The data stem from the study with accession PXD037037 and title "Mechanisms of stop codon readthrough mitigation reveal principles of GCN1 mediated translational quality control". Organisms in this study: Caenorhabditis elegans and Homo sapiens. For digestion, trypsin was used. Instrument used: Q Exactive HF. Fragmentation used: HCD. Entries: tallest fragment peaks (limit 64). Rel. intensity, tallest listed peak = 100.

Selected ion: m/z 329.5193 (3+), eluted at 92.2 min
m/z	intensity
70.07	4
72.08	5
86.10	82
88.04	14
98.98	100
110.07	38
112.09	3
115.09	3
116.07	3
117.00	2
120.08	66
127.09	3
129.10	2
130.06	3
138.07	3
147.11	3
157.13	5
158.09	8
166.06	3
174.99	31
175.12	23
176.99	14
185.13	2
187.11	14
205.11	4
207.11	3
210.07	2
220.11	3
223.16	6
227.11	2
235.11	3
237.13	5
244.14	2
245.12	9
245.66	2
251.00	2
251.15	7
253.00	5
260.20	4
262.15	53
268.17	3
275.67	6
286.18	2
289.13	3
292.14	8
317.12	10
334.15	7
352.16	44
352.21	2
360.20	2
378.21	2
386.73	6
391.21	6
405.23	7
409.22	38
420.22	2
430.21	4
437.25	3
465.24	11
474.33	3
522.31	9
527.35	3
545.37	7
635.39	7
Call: DVHLLFSR - 99%
PTMs: none; Molecular formula: C45H71N13O12; Calculated monoisotopic mass: 985.5345 Da; Precursor mass error: +1.6 ppm; Explained intensity: 64%; Protein match: Large ribosomal subunit protein mL43 (mrpl-34, O02220); Taxon: Caenorhabditis elegans; Measured neutral mass: 985.536 Da
Labelled peaks: {"immonium V": 72.08, "immonium L/I": 86.10, "a1": 88.04, "immonium H": 110.07, "immonium R-NH3": 112.09, "immonium F": 120.08, "y1-NH3": 158.09, "y1": 175.12, "a2": 187.11, "y3++": 205.11, "FS-CO internal": 207.11, "HL-CO internal": 223.16, "FS internal": 235.11, "VH internal": 237.13, "y2-H2O": 244.14, "y2-NH3": 245.12, "HL internal": 251.15, "y2": 262.15, "b3-H2O": 334.15, "b3": 352.16, "y6-NH3++": 378.21, "y6++": 386.73, "y3-H2O": 391.21, "y3": 409.22, "a4": 437.25, "b4": 465.24, "y4": 522.31, "y5": 635.39}